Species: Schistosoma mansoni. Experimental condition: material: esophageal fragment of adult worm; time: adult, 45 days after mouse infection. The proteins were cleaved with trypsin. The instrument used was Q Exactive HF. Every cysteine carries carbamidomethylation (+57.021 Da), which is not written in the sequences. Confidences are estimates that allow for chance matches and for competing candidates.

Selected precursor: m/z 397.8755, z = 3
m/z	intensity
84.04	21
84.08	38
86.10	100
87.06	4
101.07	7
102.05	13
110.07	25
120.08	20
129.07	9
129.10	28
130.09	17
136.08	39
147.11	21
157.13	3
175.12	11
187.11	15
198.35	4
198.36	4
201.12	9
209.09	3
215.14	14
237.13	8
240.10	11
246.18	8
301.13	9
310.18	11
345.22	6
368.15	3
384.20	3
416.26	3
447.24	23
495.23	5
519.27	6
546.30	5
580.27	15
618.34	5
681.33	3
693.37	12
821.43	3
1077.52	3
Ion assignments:
- 84.04: immonium E-H2O
- 84.08: immonium K-NH3
- 86.10: immonium L/I
- 101.07: immonium Q
- 102.05: immonium E
- 110.07: immonium H
- 120.08: immonium F
- 129.10: y(1)-H2O
- 130.09: y(1)-NH3
- 136.08: immonium Y
- 147.11: y(1)
- 215.14: a(2)
- 237.13: VH internal
- 301.13: HY internal
- 310.18: y(2)
- 384.20: FVH internal
- 447.24: y(3)
- 546.30: y(4)
- 693.37: y(5)
- 821.43: y(6)
Peptide: IEQQFVHYK
P(correct): 99%
Alternatives: none
Modified residues: none | Chemical formula: C56H82N14O15 | Matched intensity: 76% | Cleavages seen: 6 of 8